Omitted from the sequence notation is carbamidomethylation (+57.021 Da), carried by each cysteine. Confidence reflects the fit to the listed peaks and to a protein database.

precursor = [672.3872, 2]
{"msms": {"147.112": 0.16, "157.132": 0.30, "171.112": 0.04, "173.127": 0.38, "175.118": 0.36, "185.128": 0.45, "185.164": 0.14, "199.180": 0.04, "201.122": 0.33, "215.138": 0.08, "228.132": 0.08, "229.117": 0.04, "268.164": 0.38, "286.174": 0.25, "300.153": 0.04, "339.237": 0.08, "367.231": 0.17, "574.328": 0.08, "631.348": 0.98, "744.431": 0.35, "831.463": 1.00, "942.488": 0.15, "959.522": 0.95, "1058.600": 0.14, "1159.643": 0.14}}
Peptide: IATVQSLGGTGALR (high)
Mass error: +2.2 ppm
Share of listed intensity explained: 92%
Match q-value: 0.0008
Neutral mass: 1342.760 Da
Order not fixed by the main ion series: I1-A2, G9-L13
Peak assignments:
y1: 175.118
y6: 574.328
y7: 631.348
y8: 744.431
y9: 831.463
y10: 959.522
y11: 1058.600
y12: 1159.643
b2: 185.128
b3: 286.174
y10-NH3: 942.488
b3-H2O: 268.164
b4-H2O: 367.231
a2: 157.132
int LG: 171.112
int TV-CO: 173.127
int TV: 201.122
int VQ: 228.132

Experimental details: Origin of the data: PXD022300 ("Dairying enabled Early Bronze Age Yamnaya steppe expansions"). The sample: organism: Homo sapiens; material: dental calculus (ancient). The proteins had been digested by trypsin. The peptides were measured on Q Exactive HF.